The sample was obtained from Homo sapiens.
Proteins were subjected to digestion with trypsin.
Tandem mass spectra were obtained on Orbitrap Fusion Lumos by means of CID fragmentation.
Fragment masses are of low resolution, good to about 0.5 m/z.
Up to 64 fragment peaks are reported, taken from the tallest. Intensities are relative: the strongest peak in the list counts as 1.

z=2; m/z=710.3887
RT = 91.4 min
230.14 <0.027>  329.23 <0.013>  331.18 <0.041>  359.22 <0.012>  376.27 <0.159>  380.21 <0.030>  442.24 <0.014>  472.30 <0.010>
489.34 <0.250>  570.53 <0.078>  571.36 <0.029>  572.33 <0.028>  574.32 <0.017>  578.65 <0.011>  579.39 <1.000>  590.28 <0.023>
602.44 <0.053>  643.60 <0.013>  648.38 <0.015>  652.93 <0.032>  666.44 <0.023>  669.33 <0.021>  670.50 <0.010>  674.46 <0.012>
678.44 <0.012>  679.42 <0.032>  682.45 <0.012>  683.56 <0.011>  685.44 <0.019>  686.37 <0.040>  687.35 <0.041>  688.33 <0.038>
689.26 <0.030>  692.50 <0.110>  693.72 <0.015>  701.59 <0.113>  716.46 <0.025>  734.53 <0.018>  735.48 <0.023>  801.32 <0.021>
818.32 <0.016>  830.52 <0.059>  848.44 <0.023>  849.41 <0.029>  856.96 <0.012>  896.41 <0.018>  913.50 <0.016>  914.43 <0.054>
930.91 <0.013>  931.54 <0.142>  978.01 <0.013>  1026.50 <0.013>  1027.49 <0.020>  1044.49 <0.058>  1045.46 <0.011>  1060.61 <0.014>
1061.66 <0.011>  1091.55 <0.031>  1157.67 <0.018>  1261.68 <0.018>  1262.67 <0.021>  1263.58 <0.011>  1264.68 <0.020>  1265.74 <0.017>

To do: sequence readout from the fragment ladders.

The precursor is at m/z 710.3887, its charge is 2+, and its neutral mass is 1418.763 Da.

y series read C-terminus first; origin at water plus a proton (19.018):
y1 376.27: +357.25 = K(+229.16)
y2 489.34: +113.07 = L/I
y3 602.44: +113.10 = L/I
y4 716.46: +114.02 = N
y5 830.52: +114.06 = N
y6 931.54: +101.02 = T
How far from the last y ion to MH+? 488.23 = maybe K(+229.16) + M; order not shown

b series from the N-terminal end, starting value H+ (1.007):
b? 590.28: +589.27 = an open gap
b? 818.32: +228.04 = maybe D + L/I, or E + V, or M + P, or N + N; order not shown
b? 1044.49: +226.17 = maybe E + P, or L/I + L/I; order not shown
Last b ion to whole peptide (MH+, less water): 357.27 = K(+229.16)

From these steps alone: {488.23}TNNLLK(tmt). I and L are not distinguished.

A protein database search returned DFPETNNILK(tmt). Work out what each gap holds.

DFPE accounts for the 488.23 gap (calc. 488.191).
Total: 1418.761 Da calculated, 1418.763 Da from the precursor.

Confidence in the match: 99%
Peaks accounted for:
579.39: y8^2+
489.34: y2
376.27: y1
931.54: y6
701.59: p-H2O^2+
830.52: y5
1044.49: b9
914.43: b8-NH3
602.44: y3
687.35: b6-NH3
686.37: b6-H2O
652.93: y9^2+
716.46: y4
590.28: b5
801.32: b7-NH3
1027.49: b9-NH3
818.32: b7
1045.46: b9 iso1